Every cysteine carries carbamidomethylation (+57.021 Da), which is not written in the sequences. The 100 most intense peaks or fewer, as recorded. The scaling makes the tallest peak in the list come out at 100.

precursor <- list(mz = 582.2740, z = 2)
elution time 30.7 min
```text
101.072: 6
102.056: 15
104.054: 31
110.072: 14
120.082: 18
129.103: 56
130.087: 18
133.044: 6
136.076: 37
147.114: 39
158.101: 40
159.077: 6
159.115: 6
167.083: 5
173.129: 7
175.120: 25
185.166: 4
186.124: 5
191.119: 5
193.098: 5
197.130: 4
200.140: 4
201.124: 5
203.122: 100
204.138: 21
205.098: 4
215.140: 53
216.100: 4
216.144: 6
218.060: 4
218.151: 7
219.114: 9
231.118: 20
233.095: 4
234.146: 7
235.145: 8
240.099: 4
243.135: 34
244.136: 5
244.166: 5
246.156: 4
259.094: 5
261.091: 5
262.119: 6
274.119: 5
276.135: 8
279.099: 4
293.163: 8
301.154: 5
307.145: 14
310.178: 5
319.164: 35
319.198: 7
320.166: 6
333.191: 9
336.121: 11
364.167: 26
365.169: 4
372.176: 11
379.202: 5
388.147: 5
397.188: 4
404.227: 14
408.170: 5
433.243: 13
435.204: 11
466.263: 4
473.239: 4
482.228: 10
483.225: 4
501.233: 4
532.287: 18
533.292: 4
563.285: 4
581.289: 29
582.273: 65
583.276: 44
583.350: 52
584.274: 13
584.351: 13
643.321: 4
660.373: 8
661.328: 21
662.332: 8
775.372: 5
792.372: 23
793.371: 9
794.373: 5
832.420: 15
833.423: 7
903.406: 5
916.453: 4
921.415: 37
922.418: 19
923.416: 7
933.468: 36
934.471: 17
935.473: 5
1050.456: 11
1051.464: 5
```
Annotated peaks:
  101.072 imm Q
  102.056 imm E
  104.054 imm M
  175.120 y1
  215.140 a2
  216.144 a2+i
  243.135 b2
  244.136 b2+i
  246.156 y2
  333.191 y3
  372.176 b3
  404.227 y4
  532.287 y5
  533.292 y5+i
  582.273 prec^2
  643.321 y6-18
  661.328 y6
  662.332 y6+i
  792.372 y7
  793.371 y7+i
  794.373 y7+2i
  903.406 y8-18
  921.415 y8
  922.418 y8+i
  923.416 y8+2i
  1050.456 y9
  1051.464 y9+i
Putative peptide: LEEMEQASAR
Match confidence: confident
Other candidates: none close
Error: +4.0 ppm
Matched intensity: 32%
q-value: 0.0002
Source protein: Septation protein 7 (SEP7, Q59VX8)
Species: Candida albicans
Neutral mass: 1162.533 Da
Further peaks fit a co-eluting peptide: MVTGDNINTAK (2+), giving y1 147.114, y2 218.151, b2 231.118, y3 319.198, y4 433.243, y6 660.373, y8 832.420, y9 933.468

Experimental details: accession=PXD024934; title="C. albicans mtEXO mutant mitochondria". In terms of species, the sample is from Candida albicans. Recorded for this sample: material: isolated mitochondria; extract: FASP trypsin digest. Protease for the digest: trypsin. The peptide ions were fragmented by HCD; the mass spectrometer was LTQ Orbitrap Elite.